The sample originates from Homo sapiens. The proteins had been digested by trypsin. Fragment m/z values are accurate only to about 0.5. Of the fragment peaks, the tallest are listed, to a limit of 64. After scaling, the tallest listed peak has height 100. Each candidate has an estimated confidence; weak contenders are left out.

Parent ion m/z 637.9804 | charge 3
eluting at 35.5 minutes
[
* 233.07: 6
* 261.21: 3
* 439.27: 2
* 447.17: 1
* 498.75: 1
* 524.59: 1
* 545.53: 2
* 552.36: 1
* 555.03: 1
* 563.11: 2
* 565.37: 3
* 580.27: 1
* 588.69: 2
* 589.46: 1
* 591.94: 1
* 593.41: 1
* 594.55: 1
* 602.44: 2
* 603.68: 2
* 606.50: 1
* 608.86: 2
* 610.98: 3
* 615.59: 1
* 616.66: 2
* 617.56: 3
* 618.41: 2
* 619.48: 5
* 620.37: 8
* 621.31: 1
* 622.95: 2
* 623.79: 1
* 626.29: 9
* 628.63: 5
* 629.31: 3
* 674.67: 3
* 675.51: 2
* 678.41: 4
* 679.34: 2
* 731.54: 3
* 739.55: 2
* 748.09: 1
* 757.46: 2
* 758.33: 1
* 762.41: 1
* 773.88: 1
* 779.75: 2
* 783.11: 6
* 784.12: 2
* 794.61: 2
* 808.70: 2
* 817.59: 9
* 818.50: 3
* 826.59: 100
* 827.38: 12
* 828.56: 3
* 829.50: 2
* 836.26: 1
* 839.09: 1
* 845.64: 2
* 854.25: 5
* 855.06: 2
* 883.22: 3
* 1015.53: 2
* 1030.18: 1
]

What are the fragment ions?
233.07 [a2], 261.21 [b2], 565.37 [y4], 608.86 [b11-H2O 2+], 678.41 [y5], 679.34 [y5 M+1], 731.54 [b13 2+], 739.55 [y12 2+], 783.11 [y13 2+], 817.59 [y14-H2O 2+], 826.59 [y14 2+], 883.22 [y15 2+]

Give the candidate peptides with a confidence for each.
FISSEGDHM[Oxidation]TLLNIYR, secure, 99%

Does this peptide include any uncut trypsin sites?
Missed sites: 0.

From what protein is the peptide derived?
ATP-dependent RNA helicase DHX33 (DHX33, Q9H6R0), residues 552 to 567.